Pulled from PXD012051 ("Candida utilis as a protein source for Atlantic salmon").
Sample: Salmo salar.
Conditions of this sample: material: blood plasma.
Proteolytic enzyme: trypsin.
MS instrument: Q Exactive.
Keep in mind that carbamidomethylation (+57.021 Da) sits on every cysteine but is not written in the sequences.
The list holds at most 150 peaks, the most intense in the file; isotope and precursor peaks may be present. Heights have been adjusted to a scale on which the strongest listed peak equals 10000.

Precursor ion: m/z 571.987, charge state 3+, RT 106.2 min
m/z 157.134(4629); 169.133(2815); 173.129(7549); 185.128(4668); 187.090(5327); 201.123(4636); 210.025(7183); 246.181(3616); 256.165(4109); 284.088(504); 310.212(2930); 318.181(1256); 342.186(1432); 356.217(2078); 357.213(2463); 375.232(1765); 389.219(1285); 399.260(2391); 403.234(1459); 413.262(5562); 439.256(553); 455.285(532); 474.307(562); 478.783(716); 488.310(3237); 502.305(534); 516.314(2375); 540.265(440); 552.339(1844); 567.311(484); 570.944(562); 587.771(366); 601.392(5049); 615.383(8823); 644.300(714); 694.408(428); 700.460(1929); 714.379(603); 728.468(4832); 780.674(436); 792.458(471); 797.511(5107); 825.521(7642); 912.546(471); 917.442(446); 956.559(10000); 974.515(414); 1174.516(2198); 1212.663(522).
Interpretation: ALAFVGQDDPVLIEVK
Chance of being right: 0.99
Elemental formula: C79H128N18O24
Calculated monoisotopic mass: 1712.9349 Da
Matched intensity: 38%
Backbone bonds with an ion: 10 of 15
Protein's organism: Salmo salar
Precursor neutral mass: 1712.939 Da
Order not shown by the fragments: A1-L2, G6-D8, I13-E14, V15-K16
Peak annotations: a2 at 157.134 | b2 at 185.128 | y2 at 246.181 | b3 at 256.165 | int PVL at 310.212 | int AFV at 318.181 | int LIE at 356.217 | y3-H2O at 357.213 | y7²⁺ at 399.260 | b4 at 403.234 | int VLIE at 455.285 | a5 at 474.307 | y4 at 488.310 | b5 at 502.305 | int PVLIE at 552.339 | y5 at 601.392 | y6 at 700.460 | y7 at 797.511 | y8 at 912.546 | b9 at 917.442 | y11 at 1212.663